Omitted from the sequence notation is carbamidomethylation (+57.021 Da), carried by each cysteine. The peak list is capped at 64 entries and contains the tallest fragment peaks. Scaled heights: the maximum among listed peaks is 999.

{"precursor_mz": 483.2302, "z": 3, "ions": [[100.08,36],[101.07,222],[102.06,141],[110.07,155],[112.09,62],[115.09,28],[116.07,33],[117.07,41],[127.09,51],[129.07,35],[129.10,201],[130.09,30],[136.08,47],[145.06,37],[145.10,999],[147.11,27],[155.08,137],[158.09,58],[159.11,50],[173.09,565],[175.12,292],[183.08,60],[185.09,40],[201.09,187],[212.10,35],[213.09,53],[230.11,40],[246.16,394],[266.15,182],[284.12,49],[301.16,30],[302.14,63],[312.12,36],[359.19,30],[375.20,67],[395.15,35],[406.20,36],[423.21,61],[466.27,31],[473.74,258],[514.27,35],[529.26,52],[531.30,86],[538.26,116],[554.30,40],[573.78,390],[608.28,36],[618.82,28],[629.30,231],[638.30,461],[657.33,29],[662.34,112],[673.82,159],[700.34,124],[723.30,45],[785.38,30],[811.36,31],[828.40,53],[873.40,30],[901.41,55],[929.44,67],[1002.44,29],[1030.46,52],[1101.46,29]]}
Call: TAEAETQADREAR, probability 0.99
PTMs: none
Molecular formula: C56H94N20O25
Precursor error: -0.8 ppm
Bond coverage: 11 of 12
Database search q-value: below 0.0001
Protein match: Sterol 24-C-methyltransferase erg-4 (erg-4, Q9P3R1)
Location: 59-71
Ion assignments:
  101.07 imm Q
  102.06 imm E
  112.09 imm R-NH3
  145.10 a2
  155.08 b2-H2O
  158.09 y1-NH3
  173.09 b2
  175.12 y1
  183.08 internal-AE-H2O
  201.09 internal-AE
  212.10 internal-TQ-H2O
  230.11 internal-TQ
  246.16 y2
  266.15 y4++
  284.12 b3-H2O
  302.14 b3
  359.19 y6++
  375.20 y3
  423.21 y7++
  473.74 y8++
  514.27 y4-NH3
  529.26 y9-H2O++
  531.30 y4
  538.26 y9++
  573.78 y10++
  629.30 y5-NH3
  638.30 y11++
  673.82 y12++
  700.34 y6-NH3
  828.40 y7-NH3
  929.44 y8-NH3

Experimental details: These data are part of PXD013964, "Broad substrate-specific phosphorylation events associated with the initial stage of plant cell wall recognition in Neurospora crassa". The sample material stems from Neurospora crassa. The sample: strain: FGSC 2489; genotype: wild type; medium: Vogel's salts, pre-grown on 2% sucrose; treatment: D-galacturonic acid + L-rhamnose; dose: 1 mM each; time: 2 minute. Protease used: trypsin. Spectra were acquired on Q Exactive.